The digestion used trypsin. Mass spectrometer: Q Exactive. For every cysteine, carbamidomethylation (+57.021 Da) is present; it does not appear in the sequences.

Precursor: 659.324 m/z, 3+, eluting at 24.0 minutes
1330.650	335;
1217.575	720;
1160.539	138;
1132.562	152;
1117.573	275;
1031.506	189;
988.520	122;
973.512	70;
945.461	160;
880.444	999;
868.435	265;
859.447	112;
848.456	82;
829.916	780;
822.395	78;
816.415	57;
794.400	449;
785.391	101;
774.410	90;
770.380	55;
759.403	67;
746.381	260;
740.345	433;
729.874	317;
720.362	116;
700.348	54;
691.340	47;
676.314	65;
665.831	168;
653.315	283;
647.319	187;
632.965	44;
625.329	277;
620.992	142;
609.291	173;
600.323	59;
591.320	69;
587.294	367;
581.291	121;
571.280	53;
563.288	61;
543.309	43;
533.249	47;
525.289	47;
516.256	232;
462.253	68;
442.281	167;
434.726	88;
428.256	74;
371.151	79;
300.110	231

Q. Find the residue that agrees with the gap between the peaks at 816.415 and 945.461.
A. The gap comes to 129.046. The residue that fits is glutamate (E), residue mass 129.043.

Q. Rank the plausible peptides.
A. DTTAEKLGEYKDYTVDK
Conf.: 99%

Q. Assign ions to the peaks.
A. {"880.44": "y15^2", "829.92": "y14^2", "1217.58": "y10", "794.40": "y13^2", "740.35": "y6", "587.29": "y15^3", "1330.65": "y11", "729.87": "y12^2", "653.32": "precursor-18^3", "625.33": "y5", "868.44": "y7", "516.26": "y8^2", "1031.51": "y8", "609.29": "y10^2", "665.83": "y11^2", "945.46": "b9", "1160.54": "y9", "785.39": "y13-18^2", "434.73": "y7^2", "371.15": "b4-18", "462.25": "y4", "759.40": "b7", "676.31": "b12^2", "816.42": "b8"}